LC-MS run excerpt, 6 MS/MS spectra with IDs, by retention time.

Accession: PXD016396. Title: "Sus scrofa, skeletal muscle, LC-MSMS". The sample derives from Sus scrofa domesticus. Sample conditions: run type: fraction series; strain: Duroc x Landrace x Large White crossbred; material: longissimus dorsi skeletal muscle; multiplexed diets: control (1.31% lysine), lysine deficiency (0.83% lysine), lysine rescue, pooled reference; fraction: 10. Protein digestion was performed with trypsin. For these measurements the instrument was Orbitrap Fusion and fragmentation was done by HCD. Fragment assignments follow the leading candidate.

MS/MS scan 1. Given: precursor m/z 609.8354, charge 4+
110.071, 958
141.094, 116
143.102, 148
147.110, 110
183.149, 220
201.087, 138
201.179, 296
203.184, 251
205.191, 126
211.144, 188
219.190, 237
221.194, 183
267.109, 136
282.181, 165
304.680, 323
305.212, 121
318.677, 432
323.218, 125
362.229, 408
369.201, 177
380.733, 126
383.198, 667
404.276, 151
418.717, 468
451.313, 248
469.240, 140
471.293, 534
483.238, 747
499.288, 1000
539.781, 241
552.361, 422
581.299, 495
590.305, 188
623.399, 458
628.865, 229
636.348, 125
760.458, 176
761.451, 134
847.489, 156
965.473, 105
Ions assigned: y1 +K[+304.2054] (451.313) | y2 +T (552.361) | y3 +A (623.399) | y4 +H (760.458) | y4 2+ (380.733) | y5 +S (847.489) | y9 2+ (628.865) | b1 +[+304.2054]-G (362.229) | b2 +H (499.288) | b3 +H (636.348) | b3 2+ (318.677) | b4 2+ +E (383.198) | b5 2+ +A (418.717) | b6 +E (965.473) | b6 2+ (483.238) | b7 2+ +L (539.781) | b8 2+ +T (590.305) | b8-H2O 2+ (581.299) | a2 (471.293) | int PL-CO (183.149) | int EA (201.087) | int PL (211.144) | int HE (267.109) | int PLA (282.181) | imm(H) (110.071) | cleaved tag (305.212)
Candidate peptides:
#1 [+304.2054]-GHHEAELTPLAQSHATK[+304.2054] as its M+1 isotope	almost certain
Molecular formula: C92[13C]14H171N31[15N]2O32 | Observed mass: 2435.312 Da (M+1 peak) | Order not shown by the fragments: P9-Q12

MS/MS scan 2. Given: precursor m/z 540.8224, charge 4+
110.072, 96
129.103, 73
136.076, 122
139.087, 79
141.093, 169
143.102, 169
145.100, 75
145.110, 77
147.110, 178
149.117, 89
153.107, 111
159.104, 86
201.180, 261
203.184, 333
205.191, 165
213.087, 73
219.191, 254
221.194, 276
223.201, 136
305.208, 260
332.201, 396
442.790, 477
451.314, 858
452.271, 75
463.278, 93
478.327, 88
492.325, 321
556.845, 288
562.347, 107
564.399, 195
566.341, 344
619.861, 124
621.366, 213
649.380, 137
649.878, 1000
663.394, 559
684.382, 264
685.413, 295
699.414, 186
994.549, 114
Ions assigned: y1 +K[+304.2054] (451.314) | y2 +D (566.341) | y3 +P (663.394) | y3 2+ (332.201) | b2 2+ +[+304.2054]-FK[+304.2054] (442.790) | b3 2+ +V (492.325) | b4 2+ +E (556.845) | b5 2+ +E (621.366) | b6 2+ +G (649.878) | b7 2+ +V (699.414) | int PD (213.087)
Candidate peptides:
#1 [+304.2054]-FK[+304.2054]VEEGVVPDK[+304.2054] as its M+1 isotope	almost certain
Molecular formula: C78[13C]21H163N22[15N]3O27 | Observed mass: 2159.260 Da (M+1 peak) | Order not shown by the fragments: F1-K2

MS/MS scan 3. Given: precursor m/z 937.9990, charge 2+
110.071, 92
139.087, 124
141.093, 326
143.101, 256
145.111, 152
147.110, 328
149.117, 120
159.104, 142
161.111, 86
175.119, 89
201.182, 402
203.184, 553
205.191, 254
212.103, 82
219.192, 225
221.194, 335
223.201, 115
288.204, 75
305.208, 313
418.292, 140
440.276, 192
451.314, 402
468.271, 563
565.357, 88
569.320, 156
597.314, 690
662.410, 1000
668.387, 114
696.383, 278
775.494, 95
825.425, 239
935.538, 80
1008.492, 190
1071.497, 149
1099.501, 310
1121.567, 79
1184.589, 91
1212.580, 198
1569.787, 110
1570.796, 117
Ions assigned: y1 +K[+304.2054] (451.314) | y2 +N (565.357) | y3 +P (662.410) | y4 +L (775.494) | b1 +[+304.2054]-Y (468.271) | b2 +E (597.314) | b3 +V (696.383) | b4 +E (825.425) | b6 +NC[+57.0215] (1099.501) | b7 +L (1212.580) | a1 (440.276) | a2 (569.320) | a3 (668.387) | a6 (1071.497) | a7 (1184.589) | int PN (212.103)
Candidate peptides:
#1 [+304.2054]-YEVENC[+57.0215]LPNK[+304.2054] as its M+1 isotope	almost certain
Molecular formula: C68[13C]14H132N20[15N]2O25S | Observed mass: 1873.983 Da (M+1 peak) | Order not shown by the fragments: N5-C6

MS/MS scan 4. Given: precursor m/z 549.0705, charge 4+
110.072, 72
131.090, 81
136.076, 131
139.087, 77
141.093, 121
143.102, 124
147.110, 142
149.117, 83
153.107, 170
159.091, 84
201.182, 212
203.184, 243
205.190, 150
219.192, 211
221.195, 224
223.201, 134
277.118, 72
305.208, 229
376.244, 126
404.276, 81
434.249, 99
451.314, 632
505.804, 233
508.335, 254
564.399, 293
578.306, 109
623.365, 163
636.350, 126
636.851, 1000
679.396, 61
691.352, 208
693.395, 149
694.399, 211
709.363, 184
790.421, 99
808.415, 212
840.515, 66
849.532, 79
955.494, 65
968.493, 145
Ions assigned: y1 +K[+304.2054] (451.314) | y2 +G (508.335) | y3 +D (623.365) | y4 +A (694.399) | b1 +[+304.2054]-A (376.244) | b3 +SD (578.306) | b4 2+ +K[+304.2054] (505.804) | b6 2+ +FD (636.851) | b7 2+ +I (693.395)
Candidate peptides:
#1 [+304.2054]-ASDK[+304.2054]FDIIADGK[+304.2054] as its M+1 isotope	almost certain
Molecular formula: C77[13C]21H162N23[15N]3O29 | Observed mass: 2192.253 Da (M+1 peak) | Order not shown by the fragments: S2-D3, F5-D6

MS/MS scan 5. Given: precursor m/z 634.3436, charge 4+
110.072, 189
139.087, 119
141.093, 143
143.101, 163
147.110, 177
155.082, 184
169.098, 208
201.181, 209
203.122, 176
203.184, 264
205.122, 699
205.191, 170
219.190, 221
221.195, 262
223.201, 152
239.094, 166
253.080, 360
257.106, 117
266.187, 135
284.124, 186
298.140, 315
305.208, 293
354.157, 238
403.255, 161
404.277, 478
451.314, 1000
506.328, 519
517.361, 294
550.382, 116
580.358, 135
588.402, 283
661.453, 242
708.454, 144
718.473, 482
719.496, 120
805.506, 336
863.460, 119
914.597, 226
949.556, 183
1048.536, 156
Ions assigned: y1 +K[+304.2054] (451.314) | y2 +V (550.382) | y4 +GT (708.454) | y5 +P (805.506) | y5 2+ (403.255) | b1 +[+304.2054]-V (404.277) | b2 +L (517.361) | b3 +A (588.402) | b5 +C[+57.0215]N[+0.9840] (863.460) | b8 +AGG (1048.536) | int PGE (284.124) | int EPA (298.140)
Candidate peptides:
#1 [+304.2054]-VLAC[+57.0215]N[+0.9840]AGGPGEPAEVPGTVK[+304.2054] as its M+2 isotope	highly likely
Molecular formula: C96[13C]14H182N28[15N]2O35S | Observed mass: 2533.345 Da (M+2 peak) | Order not shown by the fragments: C4-N5, A6-G8, P9-V15, G17-T18

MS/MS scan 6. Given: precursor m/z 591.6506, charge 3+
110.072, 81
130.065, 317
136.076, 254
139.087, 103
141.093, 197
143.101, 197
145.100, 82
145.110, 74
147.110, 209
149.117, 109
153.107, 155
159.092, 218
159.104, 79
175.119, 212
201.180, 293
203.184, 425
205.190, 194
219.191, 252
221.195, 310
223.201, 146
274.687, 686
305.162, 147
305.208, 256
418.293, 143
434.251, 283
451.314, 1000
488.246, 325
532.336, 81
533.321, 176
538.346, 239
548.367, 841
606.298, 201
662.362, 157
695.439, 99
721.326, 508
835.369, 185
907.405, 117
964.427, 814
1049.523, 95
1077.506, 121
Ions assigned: y1 +K[+304.2054] (451.314) | y2 +P (548.367) | y2 2+ (274.687) | y3 +F (695.439) | b1 +[+304.2054]-E (434.251) | b3 +GD (606.298) | b4 +D (721.326) | b5 +W (907.405) | b6 +G (964.427) | b7 +I (1077.506) | imm(W) (159.092) | cleaved tag (305.208)
Candidate peptides:
#1 [+304.2054]-EGDDWGIFPK[+304.2054] as its M+1 isotope	almost certain
Molecular formula: C68[13C]14H122N18[15N]2O23 | From protein: Peptidyl-prolyl cis-trans isomerase D (PPID, A0A4X1TWD6) | Position in protein: 186-195 | Observed mass: 1771.930 Da (M+1 peak) | Order not shown by the fragments: G2-D3